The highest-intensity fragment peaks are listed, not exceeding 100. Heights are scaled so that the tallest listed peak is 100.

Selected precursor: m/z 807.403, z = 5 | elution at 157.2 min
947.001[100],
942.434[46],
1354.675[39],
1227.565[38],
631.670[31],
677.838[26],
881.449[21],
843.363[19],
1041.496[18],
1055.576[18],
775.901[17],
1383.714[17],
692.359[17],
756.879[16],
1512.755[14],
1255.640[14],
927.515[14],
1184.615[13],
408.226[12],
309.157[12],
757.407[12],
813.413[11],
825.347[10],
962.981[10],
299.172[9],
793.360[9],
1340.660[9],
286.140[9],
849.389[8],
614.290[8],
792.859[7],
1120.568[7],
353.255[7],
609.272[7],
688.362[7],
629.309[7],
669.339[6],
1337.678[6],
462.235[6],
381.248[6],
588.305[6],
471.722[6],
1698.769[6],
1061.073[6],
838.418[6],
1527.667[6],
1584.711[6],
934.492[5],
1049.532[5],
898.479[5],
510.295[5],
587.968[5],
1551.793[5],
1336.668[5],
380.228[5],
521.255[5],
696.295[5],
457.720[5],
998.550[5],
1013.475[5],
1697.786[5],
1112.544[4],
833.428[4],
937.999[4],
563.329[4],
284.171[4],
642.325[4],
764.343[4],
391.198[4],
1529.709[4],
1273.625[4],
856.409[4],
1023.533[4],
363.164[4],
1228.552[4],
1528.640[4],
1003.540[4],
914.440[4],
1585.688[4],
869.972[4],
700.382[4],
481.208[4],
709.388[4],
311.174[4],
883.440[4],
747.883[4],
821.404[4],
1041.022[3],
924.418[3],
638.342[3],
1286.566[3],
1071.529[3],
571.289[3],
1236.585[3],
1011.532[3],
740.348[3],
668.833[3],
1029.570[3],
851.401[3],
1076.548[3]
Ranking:
1) AVGAYFMVDMAHYAGLIAAGVYPNPVPHADFVTTTTHK | 0.90
Bond coverage: 18 of 37; Protein match: Serine hydroxymethyltransferase (glyA, Q1LJX3); Location: 286-323; Taxon: Cupriavidus metallidurans
Fragment annotation:
284.171,y2+
299.172,b4+
309.157,internal-PNP
311.174,internal-NPV
391.198,internal-VGAY
408.226,internal-PNPV
462.235,b5+
587.968,y16+++
588.305,y16+++ isotope
629.309,y11++
642.325,y17+++
668.833,y12-H2O++
669.339,y12-NH3++
677.838,y12++
688.362,y6+
740.348,b7+
764.343,b14++
775.901,y14++
792.859,b15++
793.360,b15++ isotope
821.404,b8-H2O+
849.389,b16++
881.449,y16++
934.492,y8+
962.981,y17++
1041.022,y19++
1049.532,y9+
1076.548,y20++
1120.568,y10+
1336.668,y12-H2O+
1337.678,y12-H2O+ isotope
1354.675,y12+
1527.667,b14+
1584.711,b15+
1697.786,b16+

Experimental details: Sample from Cupriavidus metallidurans CH34. Protease for the digest: trypsin. The instrument was Orbitrap Exploris 480, and the fragmentation method was HCD.